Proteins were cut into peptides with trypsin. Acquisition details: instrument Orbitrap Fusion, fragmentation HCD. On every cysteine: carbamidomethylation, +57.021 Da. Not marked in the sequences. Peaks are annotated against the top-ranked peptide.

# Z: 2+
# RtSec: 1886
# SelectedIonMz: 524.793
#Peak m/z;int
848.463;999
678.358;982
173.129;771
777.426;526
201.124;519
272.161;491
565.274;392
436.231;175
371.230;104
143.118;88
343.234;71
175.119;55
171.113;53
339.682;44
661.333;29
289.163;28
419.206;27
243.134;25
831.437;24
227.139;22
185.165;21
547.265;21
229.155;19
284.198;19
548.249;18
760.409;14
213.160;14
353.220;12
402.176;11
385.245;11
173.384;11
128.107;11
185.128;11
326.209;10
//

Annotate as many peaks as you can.
848.463 (y7), 678.358 (y5), 173.129 (a2), 777.426 (y6), 201.124 (b2), 272.161 (b3), 565.274 (y4), 436.231 (y3), 371.230 (b4), 143.118 (int. AV-28), 343.234 (a4), 175.119 (y1), 171.113 (int. AV), 339.682 (y5^2), 661.333 (y5-17), 289.163 (y2), 419.206 (y3-17), 243.134 (int. IE), 831.437 (y7-17), 185.165 (int. VI-28), 547.265 (y4-18), 284.198 (int. LAV), 548.249 (y4-17), 213.160 (int. VI), 353.220 (b4-18), 185.128 (int. LA)

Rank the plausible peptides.
SLAVIEFNR, probability 99%

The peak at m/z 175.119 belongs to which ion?
You are looking at y1 at m/z 175.119, which corresponds to the last residue (R), charge 1+.

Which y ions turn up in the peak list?
y1, y2, y3, y4, y5, y6 and y7.

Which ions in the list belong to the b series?
b2, b3 and b4.